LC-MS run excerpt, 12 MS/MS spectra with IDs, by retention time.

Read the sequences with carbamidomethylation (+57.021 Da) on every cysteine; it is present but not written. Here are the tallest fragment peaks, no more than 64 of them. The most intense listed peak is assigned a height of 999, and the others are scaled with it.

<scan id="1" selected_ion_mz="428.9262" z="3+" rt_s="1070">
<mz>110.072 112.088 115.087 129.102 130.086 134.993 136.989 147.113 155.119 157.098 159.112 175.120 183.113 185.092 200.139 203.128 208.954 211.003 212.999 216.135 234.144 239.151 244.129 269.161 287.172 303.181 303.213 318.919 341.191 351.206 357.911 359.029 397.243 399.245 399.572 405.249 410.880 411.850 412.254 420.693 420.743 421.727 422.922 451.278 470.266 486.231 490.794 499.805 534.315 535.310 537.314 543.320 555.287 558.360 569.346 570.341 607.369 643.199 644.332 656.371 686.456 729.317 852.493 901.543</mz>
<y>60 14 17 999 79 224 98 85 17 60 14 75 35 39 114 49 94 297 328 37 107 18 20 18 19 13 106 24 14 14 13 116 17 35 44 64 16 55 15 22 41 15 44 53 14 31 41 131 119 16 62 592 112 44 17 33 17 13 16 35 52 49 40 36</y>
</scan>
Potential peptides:
1) AKSPSQKKPVSK 0.99
Peak labels: 147.113 -> y1 | 234.144 -> y2 | 558.360 -> y5 | 686.456 -> y6 | 901.543 -> y8 | 451.278 -> y8^2 | 499.805 -> y9^2 | 543.320 -> y10^2 | 607.369 -> y11^2 | 405.249 -> y11^3 | 200.139 -> b2 | 287.172 -> b3 | 129.102 -> y1-H2O | 130.086 -> y1-NH3 | 216.135 -> y2-H2O | 412.254 -> y4-H2O | 399.245 -> y7-NH3^2 | 490.794 -> y9-H2O^2 | 534.315 -> y10-H2O^2 | 183.113 -> b2-NH3 | 269.161 -> b3-H2O | 422.922 -> prec-H2O^3

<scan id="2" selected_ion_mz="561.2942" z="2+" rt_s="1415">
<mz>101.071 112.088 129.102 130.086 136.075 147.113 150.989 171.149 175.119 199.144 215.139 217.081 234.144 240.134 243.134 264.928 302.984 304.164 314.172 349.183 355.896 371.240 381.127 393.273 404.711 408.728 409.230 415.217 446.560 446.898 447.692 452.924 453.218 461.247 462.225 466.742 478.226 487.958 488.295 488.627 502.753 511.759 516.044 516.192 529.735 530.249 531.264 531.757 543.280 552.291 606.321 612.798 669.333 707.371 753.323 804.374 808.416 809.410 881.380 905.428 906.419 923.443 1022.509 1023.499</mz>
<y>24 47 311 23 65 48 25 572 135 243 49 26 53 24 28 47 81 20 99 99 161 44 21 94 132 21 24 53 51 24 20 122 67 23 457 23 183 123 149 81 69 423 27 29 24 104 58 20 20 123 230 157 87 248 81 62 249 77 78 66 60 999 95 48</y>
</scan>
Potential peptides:
1) VVDTTKESSR 0.99
Peak labels: 175.119 -> y1 | 349.183 -> y3 | 478.226 -> y4 | 606.321 -> y5 | 707.371 -> y6 | 808.416 -> y7 | 404.711 -> y7^2 | 923.443 -> y8 | 462.225 -> y8^2 | 1022.509 -> y9 | 511.759 -> y9^2 | 199.144 -> b2 | 314.172 -> b3 | 415.217 -> b4 | 905.428 -> y8-H2O | 906.419 -> y8-NH3 | 453.218 -> y8-H2O^2 | 502.753 -> y9-H2O^2 | 171.149 -> a2 | 552.291 -> prec-H2O^2 | 217.081 -> int(DT) | 112.088 -> imm. R-NH3

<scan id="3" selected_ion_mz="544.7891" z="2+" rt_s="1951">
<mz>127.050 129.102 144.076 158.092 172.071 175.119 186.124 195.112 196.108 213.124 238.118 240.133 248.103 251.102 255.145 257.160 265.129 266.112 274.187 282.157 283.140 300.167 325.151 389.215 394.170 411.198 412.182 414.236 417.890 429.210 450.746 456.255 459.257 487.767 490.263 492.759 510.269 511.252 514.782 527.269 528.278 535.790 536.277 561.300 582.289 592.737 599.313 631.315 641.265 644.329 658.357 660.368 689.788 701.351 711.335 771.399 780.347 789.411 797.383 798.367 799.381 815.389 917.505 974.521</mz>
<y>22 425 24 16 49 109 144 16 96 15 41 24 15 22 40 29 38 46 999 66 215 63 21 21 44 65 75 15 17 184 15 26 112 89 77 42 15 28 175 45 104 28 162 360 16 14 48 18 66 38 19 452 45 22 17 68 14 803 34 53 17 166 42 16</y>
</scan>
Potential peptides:
1) NGKEVATDVR 0.99
Peak labels: 175.119 -> y1 | 274.187 -> y2 | 389.215 -> y3 | 490.263 -> y4 | 561.300 -> y5 | 660.368 -> y6 | 789.411 -> y7 | 917.505 -> y8 | 459.257 -> y8^2 | 974.521 -> y9 | 487.767 -> y9^2 | 172.071 -> b2 | 300.167 -> b3 | 429.210 -> b4 | 528.278 -> b5 | 599.313 -> b6 | 815.389 -> b8 | 158.092 -> y1-NH3 | 257.160 -> y2-NH3 | 771.399 -> y7-H2O | 450.746 -> y8-NH3^2 | 282.157 -> b3-H2O | 283.140 -> b3-NH3 | 411.198 -> b4-H2O | 412.182 -> b4-NH3 | 510.269 -> b5-H2O | 511.252 -> b5-NH3 | 582.289 -> b6-NH3 | 797.383 -> b8-H2O | 798.367 -> b8-NH3 | 144.076 -> a2 | 536.277 -> prec-NH3^2 | 186.124 -> int(GK) | 414.236 -> int(GKEV)

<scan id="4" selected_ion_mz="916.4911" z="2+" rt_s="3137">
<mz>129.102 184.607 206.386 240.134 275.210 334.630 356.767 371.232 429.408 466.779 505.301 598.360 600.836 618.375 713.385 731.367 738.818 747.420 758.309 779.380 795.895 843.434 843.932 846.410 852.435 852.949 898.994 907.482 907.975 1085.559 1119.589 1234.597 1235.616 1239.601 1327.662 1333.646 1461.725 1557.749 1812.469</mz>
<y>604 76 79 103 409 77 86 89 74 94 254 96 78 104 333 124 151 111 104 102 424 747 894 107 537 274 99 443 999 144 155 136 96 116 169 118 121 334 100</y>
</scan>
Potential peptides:
1) KIEQVDKEDEITEKK 0.99
Peak labels: 275.210 -> y2 | 505.301 -> y4 | 618.375 -> y5 | 747.420 -> y6 | 1119.589 -> y9 | 1234.597 -> y10 | 1461.725 -> y12 | 731.367 -> y12^2 | 795.895 -> y13^2 | 852.435 -> y14^2 | 371.232 -> b3 | 598.360 -> b5 | 713.385 -> b6 | 1085.559 -> b9 | 1327.662 -> b11 | 1557.749 -> b13 | 779.380 -> b13^2 | 843.434 -> b14^2 | 129.102 -> y1-H2O | 843.932 -> y14-NH3^2 | 907.482 -> prec-H2O^2 | 907.975 -> prec-NH3^2

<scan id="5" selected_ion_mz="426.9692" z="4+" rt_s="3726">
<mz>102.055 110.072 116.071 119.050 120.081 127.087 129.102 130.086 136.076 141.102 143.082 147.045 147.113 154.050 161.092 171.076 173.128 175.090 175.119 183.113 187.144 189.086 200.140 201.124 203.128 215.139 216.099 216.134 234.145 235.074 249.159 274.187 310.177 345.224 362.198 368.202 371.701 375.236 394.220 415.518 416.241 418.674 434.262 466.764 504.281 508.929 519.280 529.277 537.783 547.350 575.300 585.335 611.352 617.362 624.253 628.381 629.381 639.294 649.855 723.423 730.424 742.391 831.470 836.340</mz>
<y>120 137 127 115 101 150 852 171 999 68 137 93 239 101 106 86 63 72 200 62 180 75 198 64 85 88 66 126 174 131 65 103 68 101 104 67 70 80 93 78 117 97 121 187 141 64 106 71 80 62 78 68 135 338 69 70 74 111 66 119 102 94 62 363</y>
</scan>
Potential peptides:
1) YNEESQKHAALSLSK 0.90
Peak labels: 147.113 -> y1 | 234.145 -> y2 | 434.262 -> y4 | 547.350 -> y5 | 585.335 -> y11^2 | 649.855 -> y12^2 | 129.102 -> y1-H2O | 130.086 -> y1-NH3 | 216.134 -> y2-H2O | 394.220 -> int(QKH) | 102.055 -> imm. E | 110.072 -> imm. H | 136.076 -> imm. Y

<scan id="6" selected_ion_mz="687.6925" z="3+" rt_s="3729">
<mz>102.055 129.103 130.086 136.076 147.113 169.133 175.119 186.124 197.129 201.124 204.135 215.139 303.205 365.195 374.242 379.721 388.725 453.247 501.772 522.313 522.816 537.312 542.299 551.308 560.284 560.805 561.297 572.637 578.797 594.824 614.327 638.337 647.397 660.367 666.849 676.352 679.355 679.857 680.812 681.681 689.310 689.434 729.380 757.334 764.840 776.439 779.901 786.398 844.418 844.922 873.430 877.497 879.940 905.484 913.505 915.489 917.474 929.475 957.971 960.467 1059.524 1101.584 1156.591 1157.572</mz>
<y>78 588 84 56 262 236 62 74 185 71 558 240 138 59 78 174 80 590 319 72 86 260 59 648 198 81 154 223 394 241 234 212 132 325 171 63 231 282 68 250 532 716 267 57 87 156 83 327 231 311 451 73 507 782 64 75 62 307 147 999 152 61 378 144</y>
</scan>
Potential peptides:
1) RKFSKEEPVSSGPEEAVGK 0.99
Peak labels: 147.113 -> y1 | 204.135 -> y2 | 303.205 -> y3 | 374.242 -> y4 | 729.380 -> y7 | 365.195 -> y7^2 | 786.398 -> y8 | 873.430 -> y9 | 960.467 -> y10 | 1059.524 -> y11 | 1156.591 -> y12 | 578.797 -> y12^2 | 647.397 -> b5 | 776.439 -> b6 | 388.725 -> b6^2 | 905.484 -> b7 | 453.247 -> b7^2 | 501.772 -> b8^2 | 551.308 -> b9^2 | 594.824 -> b10^2 | 638.337 -> b11^2 | 666.849 -> b12^2 | 779.901 -> b14^2 | 844.418 -> b15^2 | 879.940 -> b16^2 | 929.475 -> b17^2 | 957.971 -> b18^2 | 129.103 -> y1-H2O | 130.086 -> y1-NH3 | 186.124 -> y2-H2O | 379.721 -> b6-H2O^2 | 542.299 -> b9-H2O^2 | 877.497 -> a7 | 681.681 -> prec-H2O^3 | 169.133 -> int(PV-CO) | 197.129 -> int(PV) | 102.055 -> imm. E | 844.922 -> b15^2 M+1

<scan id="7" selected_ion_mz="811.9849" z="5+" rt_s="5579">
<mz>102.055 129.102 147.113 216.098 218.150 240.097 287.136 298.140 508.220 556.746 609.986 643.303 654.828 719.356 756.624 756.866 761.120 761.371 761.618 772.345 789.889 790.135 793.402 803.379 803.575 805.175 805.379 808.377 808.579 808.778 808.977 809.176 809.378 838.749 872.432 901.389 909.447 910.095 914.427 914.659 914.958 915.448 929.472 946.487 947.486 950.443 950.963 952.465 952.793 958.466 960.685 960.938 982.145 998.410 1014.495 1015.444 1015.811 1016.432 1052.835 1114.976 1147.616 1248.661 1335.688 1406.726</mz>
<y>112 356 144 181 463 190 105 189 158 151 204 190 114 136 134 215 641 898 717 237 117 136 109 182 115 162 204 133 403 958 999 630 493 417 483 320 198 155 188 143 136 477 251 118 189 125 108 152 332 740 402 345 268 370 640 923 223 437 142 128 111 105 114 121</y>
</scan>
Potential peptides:
1) (+42.01)-SQKQEEENPAEETGEEKQDTQEKEGILPERAEEAK 0.90
Peak labels: 147.113 -> y1 | 218.150 -> y2 | 929.472 -> y8 | 609.986 -> y16^3 | 838.749 -> y22^3 | 872.432 -> y23^3 | 915.448 -> y24^3 | 958.466 -> y25^3 | 982.145 -> y26^3 | 1014.495 -> y27^3 | 643.303 -> b5 | 772.345 -> b6 | 901.389 -> b7 | 1015.444 -> b8 | 508.220 -> b8^2 | 556.746 -> b9^2 | 1114.976 -> b19^2 | 129.102 -> y1-H2O | 240.097 -> b2-H2O | 998.410 -> b8-NH3 | 102.055 -> a1 | 808.377 -> prec-H2O^5 | 808.579 -> prec-NH3^5 | 298.140 -> int(PAE) | 808.778 -> prec-NH3^5 M+1 | 808.977 -> prec-NH3^5 M+2 | 809.176 -> prec-NH3^5 M+3

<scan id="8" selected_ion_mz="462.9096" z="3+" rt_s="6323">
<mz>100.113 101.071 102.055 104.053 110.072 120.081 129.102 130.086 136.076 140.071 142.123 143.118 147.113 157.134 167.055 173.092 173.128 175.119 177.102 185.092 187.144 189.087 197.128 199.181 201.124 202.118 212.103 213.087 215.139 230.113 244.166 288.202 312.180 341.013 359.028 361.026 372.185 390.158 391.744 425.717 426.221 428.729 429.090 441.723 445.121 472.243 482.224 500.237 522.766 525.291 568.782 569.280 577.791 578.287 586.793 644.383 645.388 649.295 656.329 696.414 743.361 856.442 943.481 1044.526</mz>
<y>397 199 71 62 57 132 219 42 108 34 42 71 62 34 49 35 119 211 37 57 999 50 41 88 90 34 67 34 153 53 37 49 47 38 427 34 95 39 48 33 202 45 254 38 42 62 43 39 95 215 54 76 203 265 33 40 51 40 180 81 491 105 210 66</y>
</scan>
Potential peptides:
1) TLQTSLSMVNHR 0.99
Peak labels: 175.119 -> y1 | 312.180 -> y2 | 426.221 -> y3 | 525.291 -> y4 | 656.329 -> y5 | 743.361 -> y6 | 372.185 -> y6^2 | 856.442 -> y7 | 428.729 -> y7^2 | 943.481 -> y8 | 472.243 -> y8^2 | 1044.526 -> y9 | 522.766 -> y9^2 | 586.793 -> y10^2 | 215.139 -> b2 | 577.791 -> y10-H2O^2 | 578.287 -> y10-NH3^2 | 197.128 -> b2-H2O | 187.144 -> a2 | 173.128 -> int(SL-CO) | 189.087 -> int(TS) | 201.124 -> int(SL) | 202.118 -> int(QT-CO) | 212.103 -> int(QT-H2O) | 230.113 -> int(QT) | 101.071 -> imm. Q | 104.053 -> imm. M | 110.072 -> imm. H

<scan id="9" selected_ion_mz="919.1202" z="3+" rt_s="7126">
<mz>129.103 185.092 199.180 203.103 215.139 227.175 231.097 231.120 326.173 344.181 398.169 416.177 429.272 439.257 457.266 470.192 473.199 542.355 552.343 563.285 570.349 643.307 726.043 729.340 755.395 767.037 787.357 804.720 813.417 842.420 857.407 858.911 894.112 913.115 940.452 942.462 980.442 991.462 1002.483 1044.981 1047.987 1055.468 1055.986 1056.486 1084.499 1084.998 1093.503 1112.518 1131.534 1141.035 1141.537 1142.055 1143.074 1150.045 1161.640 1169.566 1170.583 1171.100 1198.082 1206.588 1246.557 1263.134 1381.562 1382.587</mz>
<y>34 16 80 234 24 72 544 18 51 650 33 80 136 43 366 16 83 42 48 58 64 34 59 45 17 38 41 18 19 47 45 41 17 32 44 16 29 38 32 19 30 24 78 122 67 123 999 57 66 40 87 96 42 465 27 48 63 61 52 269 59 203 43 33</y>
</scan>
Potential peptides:
1) TELILPEQDRKADDESKGSGLGPNEG 0.99
Peak labels: 416.177 -> y4 | 473.199 -> y5 | 643.307 -> y7 | 787.357 -> y9 | 1002.483 -> y11 | 1131.534 -> y12 | 1246.557 -> y13 | 858.911 -> y17^2 | 980.442 -> y19^2 | 1044.981 -> y20^2 | 1093.503 -> y21^2 | 1150.045 -> y22^2 | 1206.588 -> y23^2 | 804.720 -> y23^3 | 1263.134 -> y24^2 | 842.420 -> y24^3 | 231.097 -> b2 | 344.181 -> b3 | 457.266 -> b4 | 570.349 -> b5 | 755.395 -> b13^2 | 1170.583 -> b22^2 | 398.169 -> y4-H2O | 1084.499 -> y21-H2O^2 | 1084.998 -> y21-NH3^2 | 1141.035 -> y22-H2O^2 | 1141.537 -> y22-NH3^2 | 1198.082 -> y23-NH3^2 | 326.173 -> b3-H2O | 439.257 -> b4-H2O | 552.343 -> b5-H2O | 203.103 -> a2 | 429.272 -> a4 | 542.355 -> a5 | 913.115 -> prec-H2O^3 | 199.180 -> int(LI-CO) | 227.175 -> int(LI)

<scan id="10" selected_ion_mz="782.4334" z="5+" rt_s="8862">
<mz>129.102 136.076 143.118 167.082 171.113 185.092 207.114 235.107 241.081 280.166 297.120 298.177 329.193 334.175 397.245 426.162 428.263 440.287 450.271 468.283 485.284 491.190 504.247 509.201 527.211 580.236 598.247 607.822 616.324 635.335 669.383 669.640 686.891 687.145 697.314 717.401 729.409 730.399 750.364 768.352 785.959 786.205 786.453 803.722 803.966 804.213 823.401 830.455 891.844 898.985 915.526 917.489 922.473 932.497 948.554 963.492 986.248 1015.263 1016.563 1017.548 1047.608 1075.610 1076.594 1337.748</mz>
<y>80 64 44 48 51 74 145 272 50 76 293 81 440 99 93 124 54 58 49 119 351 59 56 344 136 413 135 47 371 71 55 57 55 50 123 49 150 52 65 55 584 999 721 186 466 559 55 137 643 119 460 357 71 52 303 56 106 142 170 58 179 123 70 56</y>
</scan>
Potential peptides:
1) (-17.03)-QGQETAVAPSLVAPALNKPKKPLTSSSAAPQRPISTQR 0.90
Peak labels: 329.193 -> y8^3 | 898.985 -> y17^2 | 1075.610 -> y20^2 | 717.401 -> y20^3 | 891.844 -> y25^3 | 915.526 -> y26^3 | 948.554 -> y27^3 | 986.248 -> y28^3 | 1015.263 -> y29^3 | 1047.608 -> y30^3 | 297.120 -> b3 | 426.162 -> b4 | 527.211 -> b5 | 598.247 -> b6 | 697.314 -> b7 | 768.352 -> b8 | 509.201 -> b5-H2O | 580.236 -> b6-H2O | 280.166 -> int(PSL-H2O) | 298.177 -> int(PSL) | 397.245 -> int(PSLV) | 440.287 -> int(KPLT) | 468.283 -> int(PSLVA)

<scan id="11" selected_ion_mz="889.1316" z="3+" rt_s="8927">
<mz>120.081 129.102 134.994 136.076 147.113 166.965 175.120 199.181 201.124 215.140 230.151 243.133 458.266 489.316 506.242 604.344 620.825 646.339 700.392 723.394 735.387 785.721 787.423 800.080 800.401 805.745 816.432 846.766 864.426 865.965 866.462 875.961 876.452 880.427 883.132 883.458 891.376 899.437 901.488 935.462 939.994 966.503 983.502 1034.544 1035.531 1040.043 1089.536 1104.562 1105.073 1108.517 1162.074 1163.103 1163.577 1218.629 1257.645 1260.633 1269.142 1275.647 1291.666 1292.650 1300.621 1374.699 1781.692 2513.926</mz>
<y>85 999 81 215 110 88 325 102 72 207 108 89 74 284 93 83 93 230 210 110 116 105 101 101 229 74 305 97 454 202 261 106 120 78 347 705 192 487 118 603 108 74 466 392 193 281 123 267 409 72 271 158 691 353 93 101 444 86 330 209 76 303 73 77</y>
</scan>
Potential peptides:
1) KTLDELSQGTTTVKEVAEMDSVKR 0.99
Peak labels: 175.120 -> y1 | 489.316 -> y4 | 604.344 -> y5 | 735.387 -> y6 | 864.426 -> y7 | 935.462 -> y8 | 1034.544 -> y9 | 1163.577 -> y10 | 1291.666 -> y11 | 646.339 -> y11^2 | 875.961 -> y16^2 | 939.994 -> y17^2 | 983.502 -> y18^2 | 1040.043 -> y19^2 | 1104.562 -> y20^2 | 1162.074 -> y21^2 | 1218.629 -> y22^2 | 1269.142 -> y23^2 | 230.151 -> b2 | 458.266 -> b4 | 700.392 -> b6 | 787.423 -> b7 | 1275.647 -> b12 | 1374.699 -> b13 | 816.432 -> b15^2 | 865.965 -> b16^2 | 901.488 -> b17^2 | 1260.633 -> y23-NH3^2 | 1257.645 -> b12-H2O | 883.132 -> prec-H2O^3 | 883.458 -> prec-NH3^3 | 201.124 -> int(LS) | 215.140 -> int(TL) | 243.133 -> int(EL) | 866.462 -> b16^2 M+1 | 1105.073 -> y20^2 M+1

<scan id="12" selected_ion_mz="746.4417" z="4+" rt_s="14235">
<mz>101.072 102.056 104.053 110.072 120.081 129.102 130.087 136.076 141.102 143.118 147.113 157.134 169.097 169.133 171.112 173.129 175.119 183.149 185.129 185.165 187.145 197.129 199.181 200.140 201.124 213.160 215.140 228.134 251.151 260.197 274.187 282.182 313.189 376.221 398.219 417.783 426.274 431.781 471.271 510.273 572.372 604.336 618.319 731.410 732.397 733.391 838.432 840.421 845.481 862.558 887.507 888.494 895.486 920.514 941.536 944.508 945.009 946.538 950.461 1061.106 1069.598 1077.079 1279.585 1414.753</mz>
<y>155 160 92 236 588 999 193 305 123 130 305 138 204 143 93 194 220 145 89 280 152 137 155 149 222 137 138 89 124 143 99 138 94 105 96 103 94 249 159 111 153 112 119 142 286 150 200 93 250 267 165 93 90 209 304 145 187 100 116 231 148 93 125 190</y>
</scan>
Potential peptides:
1) KSKKPPPVPALPSKLPTFGAPEQLVDLK 0.90
Peak labels: 147.113 -> y1 | 260.197 -> y2 | 941.536 -> y8 | 471.271 -> y8^2 | 1069.598 -> y10 | 1414.753 -> y13 | 920.514 -> y17^2 | 1061.106 -> y20^2 | 862.558 -> b8 | 431.781 -> b8^2 | 572.372 -> b11^2 | 129.102 -> y1-H2O | 130.087 -> y1-NH3 | 282.182 -> int(PAL) | 313.189 -> int(PSK) | 426.274 -> int(LPSK) | 101.072 -> imm. Q | 102.056 -> imm. E | 120.081 -> imm. F

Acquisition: The specimen is from Homo sapiens. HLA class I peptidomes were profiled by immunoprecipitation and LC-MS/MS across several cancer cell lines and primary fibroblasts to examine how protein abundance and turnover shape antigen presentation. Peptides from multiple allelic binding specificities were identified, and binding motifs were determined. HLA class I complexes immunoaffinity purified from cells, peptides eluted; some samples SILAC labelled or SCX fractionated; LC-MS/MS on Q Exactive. Sample details: strain: HCC1143; material: cells; extract: HLA class I bound peptides (immunoprecipitation); method: Q Exactive. MS2 fragmentation method: HCD.